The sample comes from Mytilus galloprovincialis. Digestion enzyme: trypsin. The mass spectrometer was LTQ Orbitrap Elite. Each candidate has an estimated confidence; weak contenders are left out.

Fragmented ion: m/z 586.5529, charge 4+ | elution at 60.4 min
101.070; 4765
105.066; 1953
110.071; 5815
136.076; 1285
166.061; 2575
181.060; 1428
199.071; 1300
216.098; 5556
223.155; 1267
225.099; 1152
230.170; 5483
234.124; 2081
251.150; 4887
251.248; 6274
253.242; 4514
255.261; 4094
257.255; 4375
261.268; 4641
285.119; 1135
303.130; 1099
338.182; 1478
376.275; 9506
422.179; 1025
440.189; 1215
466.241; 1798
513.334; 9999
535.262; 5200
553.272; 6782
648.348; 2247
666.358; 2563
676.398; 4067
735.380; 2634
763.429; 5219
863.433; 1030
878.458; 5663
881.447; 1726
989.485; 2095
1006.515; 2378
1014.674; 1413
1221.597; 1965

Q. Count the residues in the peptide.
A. The peptide has 18 residues.

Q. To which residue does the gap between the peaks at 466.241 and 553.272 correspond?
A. A difference of 87.031 is observed; it matches serine (S), residue mass 87.032.

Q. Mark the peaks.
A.
y1+ +K[TMT6plex]: 376.275
y2+ +H: 513.334
y3+ +Y: 676.398
y4+ +S: 763.429
y5+ +D: 878.458
y6+ +Q: 1006.515
y8+ +SQ: 1221.597
b2+ +IH: 251.150
b3+ +S: 338.182
b4+ +Q: 466.241
b5+ +S: 553.272
b6+ +I: 666.358
b8+ +SQ: 881.447
y6-NH3+: 989.485
b5-H2O+: 535.262
b6-H2O+: 648.348
b7-H2O+: 735.380
b8-H2O+: 863.433
a2+: 223.155
SQ internal: 216.098
HS internal: 225.099
SQS-H2O internal: 285.119
SQS internal: 303.130
HSQS internal: 440.189
imm Q: 101.070
imm H: 110.071
imm Y: 136.076
tag ion: 230.170

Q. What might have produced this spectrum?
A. IHSQSISQLQSQQDSYHK[TMT6plex]
Probability correct: 0.99

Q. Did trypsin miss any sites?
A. None were missed.

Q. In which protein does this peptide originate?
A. Rootletin (MGAL_10B030738, A0A8B6DTX0), residues 218 to 235.

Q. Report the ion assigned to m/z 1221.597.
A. For m/z 1221.597, the assignment is y8+: the last 8 residues (SQQDSYHK), charge 1+.